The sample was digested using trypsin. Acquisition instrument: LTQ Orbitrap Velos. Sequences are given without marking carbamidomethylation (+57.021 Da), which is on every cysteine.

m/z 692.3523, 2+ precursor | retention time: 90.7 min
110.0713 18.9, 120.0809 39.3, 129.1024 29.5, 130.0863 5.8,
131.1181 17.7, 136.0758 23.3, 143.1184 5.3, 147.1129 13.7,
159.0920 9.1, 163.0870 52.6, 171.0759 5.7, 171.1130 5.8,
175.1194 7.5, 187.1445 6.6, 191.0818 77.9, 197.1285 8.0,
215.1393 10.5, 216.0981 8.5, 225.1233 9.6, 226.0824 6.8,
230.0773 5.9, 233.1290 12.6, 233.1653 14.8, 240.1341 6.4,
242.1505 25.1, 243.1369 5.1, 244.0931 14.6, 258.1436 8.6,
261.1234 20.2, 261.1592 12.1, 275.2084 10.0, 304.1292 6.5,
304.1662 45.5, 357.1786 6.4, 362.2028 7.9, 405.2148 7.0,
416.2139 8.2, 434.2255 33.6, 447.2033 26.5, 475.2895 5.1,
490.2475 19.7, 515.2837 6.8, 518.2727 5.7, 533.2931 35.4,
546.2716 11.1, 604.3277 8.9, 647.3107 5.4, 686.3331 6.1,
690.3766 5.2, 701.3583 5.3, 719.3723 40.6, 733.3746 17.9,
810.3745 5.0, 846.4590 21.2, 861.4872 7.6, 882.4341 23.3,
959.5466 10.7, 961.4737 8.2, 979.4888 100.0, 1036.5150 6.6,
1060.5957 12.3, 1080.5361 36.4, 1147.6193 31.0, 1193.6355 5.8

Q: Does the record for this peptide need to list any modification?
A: Yes, it bears carbamylation on the N-terminus.

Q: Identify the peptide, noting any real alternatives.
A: {"[Carbamyl]-FITPYWVGTEK": 0.90}

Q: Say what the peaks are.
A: 120.08 is imm. F; 129.10 is y1-H2O; 130.09 is y1-NH3; 136.08 is imm. Y; 147.11 is y1; 159.09 is imm. W; 163.09 is a1; 187.14 is internal IT-CO; 191.08 is b1; 197.13 is internal IT-H2O; 215.14 is internal IT; 233.13 is internal PY-CO; 258.14 is y2-H2O; 261.12 is internal PY; 304.17 is b2; 405.21 is b3; 416.21 is y4-H2O; 434.23 is y4; 447.20 is internal PYW; 490.25 is y8^2; 515.28 is y5-H2O; 533.29 is y5; 546.27 is internal PYWV; 701.36 is y6-H2O; 719.37 is y6; 882.43 is y7; 961.47 is y8-H2O; 979.49 is y8; 1080.54 is y9

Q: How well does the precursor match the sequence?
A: Error +2.2 ppm vs. calculated m/z 692.3508.